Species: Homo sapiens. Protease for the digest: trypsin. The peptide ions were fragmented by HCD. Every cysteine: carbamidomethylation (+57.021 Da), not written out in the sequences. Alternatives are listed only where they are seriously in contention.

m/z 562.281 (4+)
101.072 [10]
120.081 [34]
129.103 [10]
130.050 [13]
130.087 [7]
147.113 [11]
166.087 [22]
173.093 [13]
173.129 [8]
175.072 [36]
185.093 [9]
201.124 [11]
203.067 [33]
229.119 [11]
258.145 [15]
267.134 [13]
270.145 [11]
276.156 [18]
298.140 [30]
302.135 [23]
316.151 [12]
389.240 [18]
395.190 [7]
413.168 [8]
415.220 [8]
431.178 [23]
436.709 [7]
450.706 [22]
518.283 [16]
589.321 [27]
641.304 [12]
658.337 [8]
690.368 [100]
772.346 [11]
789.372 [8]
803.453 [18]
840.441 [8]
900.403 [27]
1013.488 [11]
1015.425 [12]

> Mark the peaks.
147.113 -> y1+ | 276.156 -> y2+ | 389.240 -> y3+ | 518.283 -> y4+ | 589.321 -> y5+ | 690.368 -> y6+ | 803.453 -> y7+ | 203.067 -> b2+ | 316.151 -> b3+ | 431.178 -> b4+ | 129.103 -> y1-H2O+ | 130.087 -> y1-NH3+ | 258.145 -> y2-H2O+ | 298.140 -> b3-H2O+ | 413.168 -> b4-H2O+ | 175.072 -> a2+ | 173.093 -> internal TA | 173.129 -> internal SL-CO | 185.093 -> internal PS | 201.124 -> internal SL | 229.119 -> internal LD | 302.135 -> internal TAE | 415.220 -> internal LTAE | 641.304 -> internal PSFTHA | 101.072 -> immonium Q | 120.081 -> immonium F

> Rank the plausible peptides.
DSLDPSFTHAMQLLTAEIEK
Est. probability: 99%
Other candidates: nothing close

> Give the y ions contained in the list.
y1, y2, y3, y4, y5, y6 and y7.

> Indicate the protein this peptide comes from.
KH domain-containing, RNA-binding, signal transduction-associated protein 1 (KHDRBS1, Q07666), residues 112 to 131.

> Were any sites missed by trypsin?
No.

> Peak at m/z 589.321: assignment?
The peak at m/z 589.321 is assigned to y5+, which represents the last 5 residues (AEIEK), charge 1+.